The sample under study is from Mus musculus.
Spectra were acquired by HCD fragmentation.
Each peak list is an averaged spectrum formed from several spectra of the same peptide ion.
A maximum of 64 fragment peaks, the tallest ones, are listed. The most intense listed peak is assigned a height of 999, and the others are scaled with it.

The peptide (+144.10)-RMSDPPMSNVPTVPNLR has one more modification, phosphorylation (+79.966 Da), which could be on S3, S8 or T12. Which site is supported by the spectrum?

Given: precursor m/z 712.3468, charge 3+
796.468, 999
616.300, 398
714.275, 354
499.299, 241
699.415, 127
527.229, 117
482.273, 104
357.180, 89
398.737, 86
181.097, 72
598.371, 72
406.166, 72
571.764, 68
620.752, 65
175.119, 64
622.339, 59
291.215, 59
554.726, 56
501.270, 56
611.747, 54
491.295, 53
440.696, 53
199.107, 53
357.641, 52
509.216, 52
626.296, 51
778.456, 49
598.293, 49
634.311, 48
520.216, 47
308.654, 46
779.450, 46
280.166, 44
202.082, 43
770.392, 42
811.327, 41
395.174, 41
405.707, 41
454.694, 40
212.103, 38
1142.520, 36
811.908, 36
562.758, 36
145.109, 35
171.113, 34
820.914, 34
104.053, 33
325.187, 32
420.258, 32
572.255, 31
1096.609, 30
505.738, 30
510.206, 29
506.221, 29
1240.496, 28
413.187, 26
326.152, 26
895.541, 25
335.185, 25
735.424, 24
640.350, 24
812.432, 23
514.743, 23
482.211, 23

(+144.10)-RMS(+79.97)DPPMSNVPTVPNLR, with S3 as the site. S3 accounts for b4^2 at 357.641, b5^2 at 406.166 and b4 at 714.275, which S8 cannot do. It is S3, and not T12, that fits y6 at 699.415, b4 at 714.275 and y7 at 796.468.

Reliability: confident
What each peak is:
ion	m/z
y1	175.119
y4	499.299
y5	598.371
y6	699.415
y7	796.468
y7^2	398.737
y8	895.541
y10	1096.609
b4	714.275
b4^2	357.641
b5	811.327
b5^2	406.166
b6^2	454.694
b7^2	520.216
b9	1240.496
b9^2	620.752
y4-NH3	482.273
y7-H2O	778.456
b3-H3PO4	501.270
b4-H3PO4	616.300
b4-H3PO4^2	308.654
b5-H3PO4^2	357.180
b6-H3PO4^2	405.707
b8-H3PO4^2	514.743
b8-H2O^2	554.726
b9-H3PO4	1142.520
b9-H3PO4^2	571.764
b9-H2O^2	611.747
int PT-CO	171.113
int PT-H2O	181.097
int PT	199.107
int SN	202.082
int PN	212.103
int PNL	325.187
int PPM	326.152
int PPMS	413.187
int PPMSN	527.229
int PPMSNV	626.296
immonium M	104.053
whole tag	145.109
y7-H2O iso1	779.450